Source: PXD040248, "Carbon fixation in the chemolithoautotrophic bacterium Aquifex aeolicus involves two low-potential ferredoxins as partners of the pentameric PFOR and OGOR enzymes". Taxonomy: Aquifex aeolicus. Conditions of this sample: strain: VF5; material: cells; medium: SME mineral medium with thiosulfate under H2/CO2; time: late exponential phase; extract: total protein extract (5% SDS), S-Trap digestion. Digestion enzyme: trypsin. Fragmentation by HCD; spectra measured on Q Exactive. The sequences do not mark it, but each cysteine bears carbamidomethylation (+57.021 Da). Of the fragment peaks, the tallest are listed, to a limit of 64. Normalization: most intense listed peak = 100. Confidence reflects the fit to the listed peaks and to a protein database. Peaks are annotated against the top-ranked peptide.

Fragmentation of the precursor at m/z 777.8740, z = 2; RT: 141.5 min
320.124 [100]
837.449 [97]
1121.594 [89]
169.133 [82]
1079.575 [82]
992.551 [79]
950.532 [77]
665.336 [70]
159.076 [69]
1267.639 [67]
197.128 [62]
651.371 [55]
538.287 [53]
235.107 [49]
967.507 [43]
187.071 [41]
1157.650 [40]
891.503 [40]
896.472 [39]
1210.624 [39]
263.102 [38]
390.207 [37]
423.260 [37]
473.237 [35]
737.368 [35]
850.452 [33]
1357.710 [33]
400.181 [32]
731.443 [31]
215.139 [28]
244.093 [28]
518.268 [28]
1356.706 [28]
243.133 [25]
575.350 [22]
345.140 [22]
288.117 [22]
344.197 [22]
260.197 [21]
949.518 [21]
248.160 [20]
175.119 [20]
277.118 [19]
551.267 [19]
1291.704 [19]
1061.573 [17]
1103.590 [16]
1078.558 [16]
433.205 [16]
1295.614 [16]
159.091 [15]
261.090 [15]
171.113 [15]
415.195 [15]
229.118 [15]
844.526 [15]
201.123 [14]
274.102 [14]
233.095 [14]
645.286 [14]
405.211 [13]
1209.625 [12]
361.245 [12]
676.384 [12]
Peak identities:
b2: 159.076
Imm-W: 159.091
int GEG: 244.093
y2: 260.197
b3: 288.117
b4: 345.140
int WLD: 415.195
y3: 423.260
y4: 538.287
y5: 651.371
y6: 837.449
y7: 950.532
y8-18: 1061.573
y8: 1079.575
y9: 1210.624
y10: 1267.639
Leading candidate: TGEGMELWLDYLK
Confidence: high, 90%
Calculated monoisotopic mass: 1553.7436 Da
Precursor mass error: -6.5 ppm
Intensity explained: 32%
Cleavages seen: 10 of 12
Protein's organism: Aquifex aeolicus
Observed mass: 1553.733 Da
Order not fixed by the main ion series: T1-G2, L12-K13